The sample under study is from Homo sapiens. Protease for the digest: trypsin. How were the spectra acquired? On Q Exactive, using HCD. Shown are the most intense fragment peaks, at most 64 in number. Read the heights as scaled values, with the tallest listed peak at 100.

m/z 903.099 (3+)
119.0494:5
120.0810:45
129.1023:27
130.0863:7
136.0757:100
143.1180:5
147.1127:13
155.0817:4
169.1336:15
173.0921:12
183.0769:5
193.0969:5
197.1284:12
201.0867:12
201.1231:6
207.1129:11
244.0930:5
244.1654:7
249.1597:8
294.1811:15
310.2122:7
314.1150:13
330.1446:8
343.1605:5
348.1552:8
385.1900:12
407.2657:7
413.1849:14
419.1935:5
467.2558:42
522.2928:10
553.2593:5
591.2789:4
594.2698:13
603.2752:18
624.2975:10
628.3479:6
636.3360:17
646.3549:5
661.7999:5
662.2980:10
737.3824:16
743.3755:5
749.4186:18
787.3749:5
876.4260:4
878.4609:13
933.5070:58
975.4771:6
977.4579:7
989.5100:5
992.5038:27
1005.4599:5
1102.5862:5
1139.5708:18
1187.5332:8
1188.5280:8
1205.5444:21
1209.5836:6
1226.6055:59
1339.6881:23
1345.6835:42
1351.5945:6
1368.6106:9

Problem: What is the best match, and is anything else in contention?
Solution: EAFAKVDTDGNGYISFNELNDLFK
Assignment confidence: secure, 99%
Not ruled out: -

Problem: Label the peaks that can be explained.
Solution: 147.1127 y1, 294.1811 y2, 407.2657 y3, 522.2928 y4, 636.3360 y5, 749.4186 y6, 878.4609 y7, 992.5038 y8, 1139.5708 y9, 1226.6055 y10, 1339.6881 y11, 201.0867 b2, 348.1552 b3, 419.1935 b4, 646.3549 b6, 977.4579 b9, 1205.5444 b12, 603.2752 b12++, 1368.6106 b13, 129.1023 y1-H2O, 130.0863 y1-NH3, 975.4771 y8-NH3, 1209.5836 y10-NH3, 183.0769 b2-H2O, 330.1446 b3-H2O, 628.3479 b6-H2O, 743.3755 b7-H2O, 1187.5332 b12-H2O, 594.2698 b12-H2O++, 173.0921 a2, 201.1231 internal IS, 244.0930 internal NE, 343.1605 internal LND, 120.0810 Imm-F, 136.0757 Imm-Y, 1188.5280 b12-H2O isotope